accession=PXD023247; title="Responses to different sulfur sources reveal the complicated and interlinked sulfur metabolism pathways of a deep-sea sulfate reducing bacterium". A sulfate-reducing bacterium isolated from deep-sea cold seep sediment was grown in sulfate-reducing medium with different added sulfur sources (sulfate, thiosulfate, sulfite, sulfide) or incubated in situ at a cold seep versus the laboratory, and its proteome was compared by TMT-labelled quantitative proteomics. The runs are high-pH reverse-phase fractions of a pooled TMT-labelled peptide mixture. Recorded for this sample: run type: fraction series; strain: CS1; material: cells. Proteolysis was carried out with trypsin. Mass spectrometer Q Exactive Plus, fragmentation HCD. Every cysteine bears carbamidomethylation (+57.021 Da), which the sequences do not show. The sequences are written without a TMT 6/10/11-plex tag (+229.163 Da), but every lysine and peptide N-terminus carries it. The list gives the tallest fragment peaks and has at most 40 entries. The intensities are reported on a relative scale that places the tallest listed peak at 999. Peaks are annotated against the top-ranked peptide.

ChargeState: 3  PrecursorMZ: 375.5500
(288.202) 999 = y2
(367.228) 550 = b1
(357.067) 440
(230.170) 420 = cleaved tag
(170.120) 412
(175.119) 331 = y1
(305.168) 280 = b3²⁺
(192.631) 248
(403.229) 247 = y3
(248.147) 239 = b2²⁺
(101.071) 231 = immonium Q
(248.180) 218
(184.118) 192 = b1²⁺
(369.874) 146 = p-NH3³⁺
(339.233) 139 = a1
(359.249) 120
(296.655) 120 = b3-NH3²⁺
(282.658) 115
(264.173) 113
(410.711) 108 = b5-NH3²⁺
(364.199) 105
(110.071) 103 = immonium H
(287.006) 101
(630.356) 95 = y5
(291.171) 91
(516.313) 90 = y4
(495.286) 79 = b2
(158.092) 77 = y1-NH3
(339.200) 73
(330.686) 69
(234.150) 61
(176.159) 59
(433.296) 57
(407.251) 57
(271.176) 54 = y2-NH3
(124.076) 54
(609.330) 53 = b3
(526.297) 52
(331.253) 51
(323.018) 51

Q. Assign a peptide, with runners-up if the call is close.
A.
  HQNLDLR (99%)